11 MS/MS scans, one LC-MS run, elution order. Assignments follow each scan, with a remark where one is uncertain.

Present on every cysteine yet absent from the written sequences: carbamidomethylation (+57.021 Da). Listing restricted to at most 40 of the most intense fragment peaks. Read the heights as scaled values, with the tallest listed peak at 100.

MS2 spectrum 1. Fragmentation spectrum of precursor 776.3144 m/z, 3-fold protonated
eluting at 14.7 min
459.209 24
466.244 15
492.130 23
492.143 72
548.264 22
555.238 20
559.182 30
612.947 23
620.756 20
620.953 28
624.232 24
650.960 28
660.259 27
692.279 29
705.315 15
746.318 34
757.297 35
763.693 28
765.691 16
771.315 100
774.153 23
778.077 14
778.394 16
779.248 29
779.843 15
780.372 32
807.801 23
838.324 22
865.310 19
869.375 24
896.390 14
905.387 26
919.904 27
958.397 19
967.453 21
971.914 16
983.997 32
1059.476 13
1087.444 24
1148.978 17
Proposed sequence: CTDDVRPQDCYHGAGEQYR
Conf.: 90%
Modifications: only the fixed ones
Molecular formula: C94H139N31O35S2
Matched intensity: 24%
Cleavages seen: 7 of 18
Order not fixed by the main ion series: C1-D4, V5-D9, G13-A14, G15-E16, Q17-R19
Labelled peaks: y8(2+) 459.209 | y3 466.244 | b4 492.143 | y10(2+) 620.756 | b10(2+) 624.232 | y6-H2O 705.315 | y7 780.372 | b14(2+) 838.324 | b9 1087.444

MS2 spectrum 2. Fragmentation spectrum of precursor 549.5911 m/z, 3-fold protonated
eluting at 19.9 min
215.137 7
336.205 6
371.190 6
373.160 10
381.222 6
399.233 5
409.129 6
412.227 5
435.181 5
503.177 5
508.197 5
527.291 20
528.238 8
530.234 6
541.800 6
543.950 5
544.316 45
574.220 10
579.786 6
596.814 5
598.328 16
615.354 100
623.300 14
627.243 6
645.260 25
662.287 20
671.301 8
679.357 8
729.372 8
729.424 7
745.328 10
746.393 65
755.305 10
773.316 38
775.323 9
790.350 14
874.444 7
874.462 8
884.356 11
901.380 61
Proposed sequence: AADHYSQQMAQQLR
Conf.: 90%
Modifications: none
Molecular formula: C68H107N23O23S
Matched intensity: 68%
Cleavages seen: 5 of 13
Taxon: Homo sapiens
Order not fixed by the main ion series: A1-S6, Q11-R14
Labelled peaks: y3-NH3 399.233 | b9-NH3(2+) 508.197 | y4-NH3 527.291 | y4 544.316 | y5-NH3 598.328 | y5 615.354 | b6-H2O 627.243 | b6 645.260 | y6-NH3 729.372 | y6 746.393 | b7-H2O 755.305 | b7 773.316 | y7 874.444 | b8-NH3 884.356 | b8 901.380

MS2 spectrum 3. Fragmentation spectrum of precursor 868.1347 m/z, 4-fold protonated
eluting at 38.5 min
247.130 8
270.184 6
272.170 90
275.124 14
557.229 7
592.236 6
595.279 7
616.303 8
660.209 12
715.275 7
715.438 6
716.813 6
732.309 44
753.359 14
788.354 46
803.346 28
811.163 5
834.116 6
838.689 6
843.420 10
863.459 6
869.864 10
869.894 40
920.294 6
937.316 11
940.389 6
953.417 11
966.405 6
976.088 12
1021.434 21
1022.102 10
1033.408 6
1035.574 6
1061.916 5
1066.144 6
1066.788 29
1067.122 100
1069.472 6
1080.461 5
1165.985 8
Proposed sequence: HHWMYNATSYHHSYEDTGLLCIHASADPR
Conf.: 90%
Modifications: only the fixed ones
Molecular formula: C152H213N45O46S2
Matched intensity: 44%
Cleavages seen: 7 of 28
Taxon: Homo sapiens
Order not fixed by the main ion series: W3-M4, Y5-A7, T8-L19, L20-I22, A24-D27, P28-R29
Labelled peaks: a2 247.130 | y2 272.170 | b2 275.124 | b4 592.236 | y6 616.303 | y7 753.359 | b7 940.389 | b27(3+) 1066.788 | b27(3+) iso1 1067.122 | b19(2+) 1165.985

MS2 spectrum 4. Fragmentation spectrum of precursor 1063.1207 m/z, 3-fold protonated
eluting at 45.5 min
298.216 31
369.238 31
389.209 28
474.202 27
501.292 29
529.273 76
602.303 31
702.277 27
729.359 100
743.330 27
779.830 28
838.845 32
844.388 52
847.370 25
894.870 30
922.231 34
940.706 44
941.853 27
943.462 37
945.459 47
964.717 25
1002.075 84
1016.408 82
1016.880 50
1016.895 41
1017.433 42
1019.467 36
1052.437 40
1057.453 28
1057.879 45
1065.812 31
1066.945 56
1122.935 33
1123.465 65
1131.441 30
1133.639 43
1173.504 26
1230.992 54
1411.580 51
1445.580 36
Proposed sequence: ALLACEADVNVQDDDGSTALMCACEHGHK
Conf.: 90%
Modifications: only the fixed ones
Molecular formula: C127H203N39O49S4
Matched intensity: 34%
Cleavages seen: 8 of 28
Taxon: Homo sapiens
Order not fixed by the main ion series: A1-L3, A4-C5, E6-A7, N10-V11, Q12-D13, G16-K29
Labelled peaks: b3 298.216 | int(LACE) 474.202 | b5 529.273 | b7 729.359 | y14(2+) 779.830 | b8 844.388 | y16(2+) 894.870 | b9 943.462 | y18(2+) 1016.408 | prec-NH3(3+) 1057.453 | y20(2+) 1122.935 | y26(2+) 1445.580

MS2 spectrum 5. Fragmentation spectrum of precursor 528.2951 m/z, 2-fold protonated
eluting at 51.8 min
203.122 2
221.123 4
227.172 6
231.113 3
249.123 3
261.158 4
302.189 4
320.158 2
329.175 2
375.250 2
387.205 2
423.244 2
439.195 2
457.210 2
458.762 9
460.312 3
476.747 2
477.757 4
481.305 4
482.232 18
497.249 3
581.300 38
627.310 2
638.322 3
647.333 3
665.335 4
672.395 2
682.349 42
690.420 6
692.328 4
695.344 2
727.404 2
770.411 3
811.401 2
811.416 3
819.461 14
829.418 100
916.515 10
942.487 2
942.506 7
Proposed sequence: LIFTVGYSR
Conf.: 99%
Modifications: none
Molecular formula: C50H78N12O13
Matched intensity: 68%
Cleavages seen: 5 of 8
Taxon: Homo sapiens
Order not fixed by the main ion series: G6-R9
Labelled peaks: b2 227.172 | int(FT-H2O) 231.113 | int(FT) 249.123 | int(IF) 261.158 | int(VGY) 320.158 | y4 482.232 | y5 581.300 | y6 682.349 | y7-H2O 811.416 | y7 829.418 | y8 942.506

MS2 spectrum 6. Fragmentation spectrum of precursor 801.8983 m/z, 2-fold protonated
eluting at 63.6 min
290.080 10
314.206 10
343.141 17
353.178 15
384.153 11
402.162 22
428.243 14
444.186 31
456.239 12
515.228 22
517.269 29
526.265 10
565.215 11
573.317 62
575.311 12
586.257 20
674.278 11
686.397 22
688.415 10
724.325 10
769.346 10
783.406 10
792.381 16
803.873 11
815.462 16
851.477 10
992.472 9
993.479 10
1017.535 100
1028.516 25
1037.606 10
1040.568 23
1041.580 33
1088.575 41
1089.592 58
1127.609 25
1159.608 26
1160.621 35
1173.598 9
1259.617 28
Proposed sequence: SPCVAAPALDAFVER
Conf.: 60%
Other possibilities: anything else 40%
Labelled peaks: b4 444.186 | b5 515.228 | b6 586.257 | y9 1017.535 | y10 1088.575 | y11 1159.608 | y11 iso1 1160.621

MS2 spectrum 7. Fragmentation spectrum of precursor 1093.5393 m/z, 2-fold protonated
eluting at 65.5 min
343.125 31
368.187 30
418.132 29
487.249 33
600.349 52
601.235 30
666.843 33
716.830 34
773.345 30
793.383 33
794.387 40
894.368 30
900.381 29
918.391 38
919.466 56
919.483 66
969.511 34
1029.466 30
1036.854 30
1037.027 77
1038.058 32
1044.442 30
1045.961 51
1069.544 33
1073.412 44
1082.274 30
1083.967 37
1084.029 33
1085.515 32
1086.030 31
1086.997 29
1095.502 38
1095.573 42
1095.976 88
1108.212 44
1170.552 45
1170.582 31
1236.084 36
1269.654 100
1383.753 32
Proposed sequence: DFSPEDIIVTTSNNHIEVR
Conf.: 60%
Other possibilities: anything else 40%
Labelled peaks: y9 1069.544 | y10 1170.582 | y11 1269.654

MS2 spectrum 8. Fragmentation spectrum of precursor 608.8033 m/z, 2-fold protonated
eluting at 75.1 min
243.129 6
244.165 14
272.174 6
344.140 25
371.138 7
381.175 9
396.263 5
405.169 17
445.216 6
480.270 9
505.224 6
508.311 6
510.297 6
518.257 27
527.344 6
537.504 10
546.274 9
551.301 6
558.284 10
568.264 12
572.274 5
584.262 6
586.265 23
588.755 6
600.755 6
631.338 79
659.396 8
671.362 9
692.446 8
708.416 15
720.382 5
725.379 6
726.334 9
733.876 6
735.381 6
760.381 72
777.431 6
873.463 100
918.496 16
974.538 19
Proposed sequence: DDILEILDDR
Conf.: 99%
Modifications: none
Molecular formula: C51H85N13O21
Matched intensity: 59%
Cleavages seen: 6 of 9
Taxon: Homo sapiens
Order not fixed by the main ion series: D2-I3, D8-R10
Labelled peaks: b3 344.140 | y3 405.169 | y4 518.257 | y9(2+) 551.301 | b5-H2O 568.264 | b5 586.265 | y5 631.338 | y6 760.381 | y7 873.463

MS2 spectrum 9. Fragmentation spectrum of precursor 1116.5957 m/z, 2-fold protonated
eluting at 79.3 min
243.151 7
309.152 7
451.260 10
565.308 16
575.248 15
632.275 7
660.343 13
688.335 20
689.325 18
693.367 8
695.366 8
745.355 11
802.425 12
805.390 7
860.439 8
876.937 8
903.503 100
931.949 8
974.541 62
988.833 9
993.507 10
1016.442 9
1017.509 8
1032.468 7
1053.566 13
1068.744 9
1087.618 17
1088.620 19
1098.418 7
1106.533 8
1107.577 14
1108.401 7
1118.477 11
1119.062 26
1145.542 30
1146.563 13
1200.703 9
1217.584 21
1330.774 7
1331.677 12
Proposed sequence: LM[Oxidation]QADLGGTEILAPLQNIYR
Conf.: 99%
Modifications: oxidation on M2
Molecular formula: C98H162N26O31S
Matched intensity: 55%
Cleavages seen: 10 of 19
Taxon: Homo sapiens
Order not fixed by the main ion series: L1-D5, G8-E10, P14-L15, I18-R20
Labelled peaks: y3 451.260 | y4 565.308 | b5 575.248 | b6 688.335 | y5 693.367 | b7 745.355 | y7 903.503 | y8 974.541 | b10 1032.468 | y9 1087.618 | y9 iso1 1088.620 | prec-H2O(2+) 1107.577 | b11 1145.542 | y10 1200.703

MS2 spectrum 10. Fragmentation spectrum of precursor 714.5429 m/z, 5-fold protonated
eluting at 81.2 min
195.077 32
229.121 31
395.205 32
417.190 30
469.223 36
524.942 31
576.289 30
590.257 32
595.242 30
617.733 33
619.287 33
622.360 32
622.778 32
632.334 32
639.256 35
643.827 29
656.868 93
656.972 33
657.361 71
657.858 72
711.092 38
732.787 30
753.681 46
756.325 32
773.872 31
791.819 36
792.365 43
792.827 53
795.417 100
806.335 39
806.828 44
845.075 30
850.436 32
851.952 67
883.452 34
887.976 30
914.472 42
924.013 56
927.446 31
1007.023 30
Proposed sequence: VNNVFDHFSDCEFLAALYNPFGNFKPHLQK
Conf.: 60%
Other possibilities: anything else 40%
Labelled peaks: y5 622.360 | y11(2+) 656.868 | b12(2+) 732.787 | y13(2+) 795.417 | b13(2+) 806.335 | y14(2+) 851.952 | y16-NH3(2+) 914.472

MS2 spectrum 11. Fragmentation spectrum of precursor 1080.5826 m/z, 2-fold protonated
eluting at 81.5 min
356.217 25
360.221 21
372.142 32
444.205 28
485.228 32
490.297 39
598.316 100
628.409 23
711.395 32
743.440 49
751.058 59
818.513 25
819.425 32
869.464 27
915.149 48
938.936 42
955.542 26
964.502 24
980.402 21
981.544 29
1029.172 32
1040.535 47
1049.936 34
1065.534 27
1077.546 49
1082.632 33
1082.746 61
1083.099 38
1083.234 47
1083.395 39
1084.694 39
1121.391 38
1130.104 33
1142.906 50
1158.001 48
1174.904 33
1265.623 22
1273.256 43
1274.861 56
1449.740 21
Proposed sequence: NQEILIPTHFFIVLTSCK
Conf.: 55%
Other possibilities: DVLVAIGLRHRSFGDYQGR with an M+1 precursor 15%; anything else 30%
Labelled peaks (top candidate): b4 485.228 | b5 598.316 | b6 711.395 | y12 1449.740

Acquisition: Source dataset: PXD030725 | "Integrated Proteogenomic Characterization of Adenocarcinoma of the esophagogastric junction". In terms of species, the sample is from Homo sapiens. Conditions of this sample: material: esophagogastric junction tissue. Peptides were generated by digestion with trypsin. Which instrument? autoflex.